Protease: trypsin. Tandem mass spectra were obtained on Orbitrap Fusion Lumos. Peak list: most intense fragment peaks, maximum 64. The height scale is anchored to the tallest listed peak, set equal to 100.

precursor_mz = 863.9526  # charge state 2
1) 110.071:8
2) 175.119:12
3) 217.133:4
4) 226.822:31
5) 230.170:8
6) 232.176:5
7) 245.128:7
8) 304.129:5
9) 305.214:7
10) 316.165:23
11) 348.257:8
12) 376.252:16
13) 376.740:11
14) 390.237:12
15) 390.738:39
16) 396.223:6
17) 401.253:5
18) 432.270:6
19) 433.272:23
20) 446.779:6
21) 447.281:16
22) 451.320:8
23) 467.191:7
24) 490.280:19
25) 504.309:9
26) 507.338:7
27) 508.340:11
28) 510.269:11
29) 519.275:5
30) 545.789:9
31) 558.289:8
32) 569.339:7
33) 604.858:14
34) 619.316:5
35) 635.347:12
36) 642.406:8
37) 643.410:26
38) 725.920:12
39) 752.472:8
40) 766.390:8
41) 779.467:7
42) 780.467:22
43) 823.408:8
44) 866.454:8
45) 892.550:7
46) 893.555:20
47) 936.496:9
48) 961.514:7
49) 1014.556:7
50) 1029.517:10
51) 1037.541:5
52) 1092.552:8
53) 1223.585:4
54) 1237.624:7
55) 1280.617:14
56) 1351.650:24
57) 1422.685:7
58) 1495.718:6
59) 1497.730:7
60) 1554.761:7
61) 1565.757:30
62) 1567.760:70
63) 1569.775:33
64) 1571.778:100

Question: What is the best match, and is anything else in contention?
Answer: (tmtpro)-AAGMMGLTAEMLAR (0.99)

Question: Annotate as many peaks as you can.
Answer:
175.12  y(1)
305.21  tag ion
348.26  a(1)
376.25  b(1)
447.28  b(2)
490.28  y(4)
504.31  b(3)
619.32  y(5)
635.35  b(4)
766.39  b(5)
823.41  b(6)
936.50  b(7)
961.51  y(9)
1037.54  b(8)
1092.55  y(10)
1223.59  y(11)
1237.62  b(10)
1280.62  y(12)
1351.65  y(13)
Probably co-isolated: (tmtpro)-QPLHIPFAIELYDNEGK(tmtpro) (3+), giving y(1) 451.32, y(2) 508.34, b(3) 643.41, b(4) 780.47, y(5) 866.45, b(5) 893.56, y(6) 1029.52